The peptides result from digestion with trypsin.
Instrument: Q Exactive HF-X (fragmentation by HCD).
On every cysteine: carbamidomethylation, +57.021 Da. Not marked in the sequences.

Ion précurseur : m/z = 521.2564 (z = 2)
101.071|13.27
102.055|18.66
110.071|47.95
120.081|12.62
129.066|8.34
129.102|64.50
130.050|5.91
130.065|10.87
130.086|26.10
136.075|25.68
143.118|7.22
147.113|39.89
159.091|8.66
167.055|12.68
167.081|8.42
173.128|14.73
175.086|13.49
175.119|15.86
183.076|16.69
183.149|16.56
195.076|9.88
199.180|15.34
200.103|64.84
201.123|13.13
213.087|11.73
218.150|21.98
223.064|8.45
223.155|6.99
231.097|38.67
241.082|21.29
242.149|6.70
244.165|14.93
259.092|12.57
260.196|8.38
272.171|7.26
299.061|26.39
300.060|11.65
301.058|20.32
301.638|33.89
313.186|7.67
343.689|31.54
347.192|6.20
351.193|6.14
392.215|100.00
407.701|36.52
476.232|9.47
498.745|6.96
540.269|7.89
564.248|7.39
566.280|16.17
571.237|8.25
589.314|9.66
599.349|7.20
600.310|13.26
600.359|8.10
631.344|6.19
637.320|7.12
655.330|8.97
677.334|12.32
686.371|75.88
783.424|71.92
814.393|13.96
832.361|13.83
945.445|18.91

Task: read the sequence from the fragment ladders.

The precursor's neutral mass is 1040.498 Da, given m/z 521.2564 and charge 2+.

The y ladder begins at 19.018 (water plus a proton) and is read from the C-terminus:
y1 147.113: +128.095 = K
y2 218.150: +71.037 = A
y3 347.192: +129.042 = E
y4 476.232: +129.040 = E
y5 589.314: +113.082 = L/I
y6 686.371: +97.057 = P
y7 783.424: +97.053 = P
Last y ion to MH+: 258.08 = a mass that would fit E + E

In the b series, reading runs from the N-terminus and begins at a proton (1.007):
b2 259.092: +258.085 = a mass that would fit E + E
b(n) 566.280: +307.188 = an unresolved gap

The steps fix [gap 258.085]PPLEEAK, where a mass stands for residues that they leave open. I and L are not distinguished.

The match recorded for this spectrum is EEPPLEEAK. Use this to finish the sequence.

258.085: EE, 258.085 by calculation
The peptide's calculated mass is 1040.503 Da.

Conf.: 99%
Peak annotations: 147.11 (y_1), 218.15 (y_2), 347.19 (y_3), 476.23 (y_4), 589.31 (y_5), 686.37 (y_6), 343.69 (y_6^2), 783.42 (y_7), 392.22 (y_7^2), 259.09 (b_2), 566.28 (b_5), 129.10 (y_1-H2O), 130.09 (y_1-NH3), 201.12 (y_2-NH3), 241.08 (b_2-H2O), 102.06 (a_1), 231.10 (a_2), 540.27 (internal PLEEA), 637.32 (internal PPLEEA)